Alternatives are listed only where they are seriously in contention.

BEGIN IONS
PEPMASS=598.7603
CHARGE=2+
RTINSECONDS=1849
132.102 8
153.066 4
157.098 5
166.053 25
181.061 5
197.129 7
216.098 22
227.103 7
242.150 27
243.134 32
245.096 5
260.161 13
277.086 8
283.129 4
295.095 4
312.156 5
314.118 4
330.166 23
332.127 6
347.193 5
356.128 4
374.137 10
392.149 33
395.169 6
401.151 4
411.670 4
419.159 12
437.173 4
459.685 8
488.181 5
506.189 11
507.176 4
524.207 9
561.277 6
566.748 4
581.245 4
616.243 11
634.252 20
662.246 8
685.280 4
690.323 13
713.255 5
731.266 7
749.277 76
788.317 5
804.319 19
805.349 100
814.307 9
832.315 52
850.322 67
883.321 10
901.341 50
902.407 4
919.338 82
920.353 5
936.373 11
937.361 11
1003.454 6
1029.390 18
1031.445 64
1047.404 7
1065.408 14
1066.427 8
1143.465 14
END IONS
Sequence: SPM(+15.99)SSQDTSQL
Match probability: 95%
Modifications: oxidation on M3; Precursor mass error: +2.8 ppm; Share of listed intensity explained: 52%; Backbone bonds with an ion: 8 of 10; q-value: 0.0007; Protein: von Willebrand factor A domain-containing protein 5A (VWA5A, O00534); Order not shown by the fragments: S1-M3
Annotated peaks: 919.338 -> b(9)-H2O | 749.277 -> b(7) | 850.322 -> b(8) | 832.315 -> b(8)-H2O | 243.134 -> y(2)-NH3 | 242.150 -> y(2)-H2O | 330.166 -> y(3)-NH3 | 216.098 -> int(SQ) | 634.252 -> b(6) | 1065.408 -> b(10) | 260.161 -> y(2) | 419.159 -> b(4) | 937.361 -> b(9) | 506.189 -> b(5) | 616.243 -> b(6)-H2O | 662.246 -> int(PM(+15.99)SSQD) | 132.102 -> y(1) | 1047.404 -> b(10)-H2O | 731.266 -> b(7)-H2O | 332.127 -> b(3) | 245.096 -> int(PM(+15.99)) | 157.098 -> a(2) | 488.181 -> b(5)-H2O | 347.193 -> y(3) | 685.280 -> b(7)-CH4SO | 401.151 -> b(4)-H2O | 314.118 -> b(3)-H2O
Looks chimeric with: REFQEDPEM(+15.99) (2+, m/z 598.75): 166.053 -> y(1) | 295.095 -> y(2) | 392.149 -> y(3) | 507.176 -> y(4) | 561.277 -> b(4) | 690.323 -> b(5) | 805.349 -> b(6) | 1031.445 -> b(8)

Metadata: The sample analysed here came from Homo sapiens. The analysis was done without digesting the sample with a protease. MS/MS acquired on Orbitrap Ascend.